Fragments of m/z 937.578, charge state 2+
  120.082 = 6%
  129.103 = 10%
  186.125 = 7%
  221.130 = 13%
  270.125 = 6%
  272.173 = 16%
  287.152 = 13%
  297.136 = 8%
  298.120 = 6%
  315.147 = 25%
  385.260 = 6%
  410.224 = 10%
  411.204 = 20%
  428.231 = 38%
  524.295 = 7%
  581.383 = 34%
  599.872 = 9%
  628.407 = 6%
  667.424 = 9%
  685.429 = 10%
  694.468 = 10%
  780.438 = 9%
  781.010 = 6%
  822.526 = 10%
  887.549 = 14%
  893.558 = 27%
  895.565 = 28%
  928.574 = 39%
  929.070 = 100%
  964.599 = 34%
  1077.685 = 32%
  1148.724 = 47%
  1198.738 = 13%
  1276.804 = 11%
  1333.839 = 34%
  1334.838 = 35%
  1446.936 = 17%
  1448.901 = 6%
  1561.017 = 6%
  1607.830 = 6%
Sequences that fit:
1. [+43.0058]-LSVARRALAAQLPVLPR (confidence 0.99)
Elemental formula: C83H148N28O21
Matched intensity: 49%
Cleavages seen: 9 of 16
Organism: Homo sapiens
Measured neutral mass: 1873.141 Da
Peak identities: 129.103: a1, 272.173: y2, 385.260: y3, 581.383: y5, 694.468: y6, 822.526: y7, 893.558: y8, 928.574: p-H2O++, 929.070: p-NH3++, 964.599: y9, 1077.685: y10, 1148.724: y11

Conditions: Origin (species): Homo sapiens. Fragmentation mode: HCD.